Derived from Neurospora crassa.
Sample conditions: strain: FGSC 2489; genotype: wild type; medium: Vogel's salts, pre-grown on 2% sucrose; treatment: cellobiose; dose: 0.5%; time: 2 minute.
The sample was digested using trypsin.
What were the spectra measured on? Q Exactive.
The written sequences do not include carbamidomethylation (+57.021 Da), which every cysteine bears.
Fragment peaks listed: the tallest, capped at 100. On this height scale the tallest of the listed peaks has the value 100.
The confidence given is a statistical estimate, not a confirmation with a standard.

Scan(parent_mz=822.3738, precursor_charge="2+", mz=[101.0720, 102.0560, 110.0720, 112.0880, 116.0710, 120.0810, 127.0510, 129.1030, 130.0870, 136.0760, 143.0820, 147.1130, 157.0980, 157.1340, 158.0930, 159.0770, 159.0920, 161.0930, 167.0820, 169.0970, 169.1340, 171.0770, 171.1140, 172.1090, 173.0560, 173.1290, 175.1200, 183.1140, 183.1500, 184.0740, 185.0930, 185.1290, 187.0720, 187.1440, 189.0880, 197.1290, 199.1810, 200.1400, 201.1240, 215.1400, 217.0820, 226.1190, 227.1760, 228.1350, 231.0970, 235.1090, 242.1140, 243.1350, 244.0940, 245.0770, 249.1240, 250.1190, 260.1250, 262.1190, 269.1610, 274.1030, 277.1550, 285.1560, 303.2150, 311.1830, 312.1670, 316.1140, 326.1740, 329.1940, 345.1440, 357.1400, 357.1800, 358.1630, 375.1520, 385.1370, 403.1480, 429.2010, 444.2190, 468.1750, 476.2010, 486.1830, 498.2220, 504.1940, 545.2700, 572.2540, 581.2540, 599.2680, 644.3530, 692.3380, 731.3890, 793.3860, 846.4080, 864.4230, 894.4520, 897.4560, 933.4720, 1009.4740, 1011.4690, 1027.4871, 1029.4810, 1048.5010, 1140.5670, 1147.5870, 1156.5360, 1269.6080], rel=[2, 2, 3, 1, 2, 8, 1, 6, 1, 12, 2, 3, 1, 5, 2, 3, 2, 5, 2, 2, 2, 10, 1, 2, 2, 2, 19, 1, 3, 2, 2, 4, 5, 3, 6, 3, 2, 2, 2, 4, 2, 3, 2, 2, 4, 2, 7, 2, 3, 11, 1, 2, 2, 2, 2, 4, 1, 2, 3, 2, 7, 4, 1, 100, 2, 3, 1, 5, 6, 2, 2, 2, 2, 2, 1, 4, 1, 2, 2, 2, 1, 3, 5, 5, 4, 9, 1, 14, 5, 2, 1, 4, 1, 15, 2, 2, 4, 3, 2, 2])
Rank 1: TSADELYATFTDPGR
ID confidence: probable, 90%
Elemental formula: C71H106N18O27 | Share of listed intensity explained: 71% | Bond coverage: 12 of 14 | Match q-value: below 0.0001 | Protein: Aha1 domain-containing protein (NCU04087, Q7RWM2) | Location: 202-216 | Species: Neurospora crassa | Measured neutral mass: 1642.733 Da | Order taken from the database: T1-S2, P13-G14
Peak identities: 329.1940 y3 | 175.1200 y1 | 1027.4871 y9 | 864.4230 y8 | 136.0760 immonium Y | 245.0770 internal DE | 171.0770 b2-H2O | 793.3860 y7 | 120.0810 immonium F | 312.1670 y3-NH3 | 242.1140 b3-H2O | 189.0880 b2 | 375.1520 b4 | 187.0720 internal AD | 358.1630 internal DEL | 692.3380 y6 | 161.0930 a2 | 316.1140 internal ADE | 274.1030 internal SAD | 215.1400 internal EL-CO | 1140.5670 y10 | 1009.4740 y9-H2O | 486.1830 b5-H2O | 159.0770 internal SA | 599.2680 b6-H2O | 357.1400 b4-H2O | 243.1350 internal EL | 504.1940 b5 | 102.0560 immonium E | 444.2190 y4 | 311.1830 y3-H2O | 545.2700 y5 | 403.1480 internal SADE | 158.0930 y1-NH3 | 429.2010 internal ADEL | 1269.6080 y11 | 260.1250 b3 | 235.1090 internal YA | 217.0820 internal TD | 112.0880 immonium R-NH3 | 249.1240 internal TF | 476.2010 a5 | 846.4080 y8-H2O | 277.1550 internal LY